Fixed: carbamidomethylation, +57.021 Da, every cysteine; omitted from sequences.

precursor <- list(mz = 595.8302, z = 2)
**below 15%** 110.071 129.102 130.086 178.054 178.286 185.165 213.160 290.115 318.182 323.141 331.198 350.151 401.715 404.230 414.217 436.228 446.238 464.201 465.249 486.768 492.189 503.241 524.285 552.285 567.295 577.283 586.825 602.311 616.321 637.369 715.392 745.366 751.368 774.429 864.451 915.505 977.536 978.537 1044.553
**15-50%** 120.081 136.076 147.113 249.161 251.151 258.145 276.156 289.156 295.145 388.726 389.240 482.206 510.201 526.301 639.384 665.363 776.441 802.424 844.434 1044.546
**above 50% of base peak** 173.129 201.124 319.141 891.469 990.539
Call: SLVDHLHLEK
Match probability: 0.99
Next best: nothing close
Mods: none
Error: +0.3 ppm
Intensity explained: 61%
Taxon: Mus musculus
Specificity: one end was not made by the enzyme
Fragment ions:
990.539	y_8
173.129	a_2
891.469	y_7
201.124	b_2
526.301	y_4
776.441	y_6
802.424	b_7
147.113	y_1
665.363	b_6
639.384	y_5
276.156	y_2
258.145	y_2-H2O
389.240	y_3
1044.546	b_9
251.151	internal HL
388.726	y_6^2
129.102	y_1-H2O
185.165	internal LV-CO
915.505	b_8
446.238	y_7^2
130.086	y_1-NH3
586.825	precursor-H2O^2
110.071	H immonium
213.160	internal LV
401.715	b_7^2
774.429	a_7
637.369	a_6
503.241	internal DHLH
486.768	y_8-H2O^2
465.249	internal LVDH

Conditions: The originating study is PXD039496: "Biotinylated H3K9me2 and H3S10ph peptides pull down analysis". Species: Mus musculus. Sample details: strain: EGFP-SSC cell line; material: spermatogonial stem cell lysate; treatment: H3S10ph peptide bait; time: 48 h differentiation co-culture; extract: biotin-streptavidin peptide pull-down, on-bead digest. The enzyme used for digestion was trypsin. Measurements were performed with Orbitrap Fusion Lumos as the instrument. These are deconvoluted peaks, so an ion of higher charge, the precursor included, can appear at its 1+ m/z.